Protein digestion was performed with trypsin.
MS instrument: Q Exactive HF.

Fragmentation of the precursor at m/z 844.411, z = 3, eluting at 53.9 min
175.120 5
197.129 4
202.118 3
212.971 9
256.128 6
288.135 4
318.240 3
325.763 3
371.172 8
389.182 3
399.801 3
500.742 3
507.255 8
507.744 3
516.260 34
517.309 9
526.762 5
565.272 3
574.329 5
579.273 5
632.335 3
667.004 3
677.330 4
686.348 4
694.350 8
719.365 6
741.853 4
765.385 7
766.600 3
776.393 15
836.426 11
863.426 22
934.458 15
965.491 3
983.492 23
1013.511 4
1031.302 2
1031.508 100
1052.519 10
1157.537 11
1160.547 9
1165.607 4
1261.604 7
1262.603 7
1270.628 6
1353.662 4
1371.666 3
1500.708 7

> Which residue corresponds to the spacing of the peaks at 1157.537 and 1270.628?
It works out to 113.091, which fits leucine or isoleucine (L/I) (residue mass 113.084).

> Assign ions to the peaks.
175.12 (y1 +R) | 517.31 (y5) | 632.34 (y6 +D) | 719.37 (y7 +S) | 776.39 (y8 +G) | 863.43 (y9 +S) | 934.46 (y10 +A) | 1031.51 (y11 +P) | 516.26 (y11^2) | 1160.55 (y12 +E) | 1261.60 (y13 +T) | 694.35 (b7) | 765.39 (b8 +A) | 836.43 (b9 +A) | 983.49 (b10 +F) | 1157.54 (b11 +C(pam)) | 579.27 (b11^2) | 1270.63 (b12 +L) | 1371.67 (b13 +T) | 686.35 (b13^2) | 1500.71 (b14 +E) | 1013.51 (y11-H2O) | 507.26 (y11-H2O^2) | 507.74 (y11-NH3^2) | 965.49 (b10-H2O) | 1353.66 (b13-H2O) | 677.33 (b13-H2O^2) | 741.85 (b14-H2O^2) | 256.13 (int. PAS) | 288.14 (int. C(pam)L) | 371.17 (int. C(pam)LT-H2O) | 389.18 (int. C(pam)LT) | 1262.60 (y13 13C)

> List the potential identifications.
LASGEHVAAFC(pam)LTEPASGSDAASIR, probability 0.99

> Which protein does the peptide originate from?
Complex I assembly factor ACAD9, mitochondrial (ACAD9, A0A3Q1MP25), residues 168 to 192.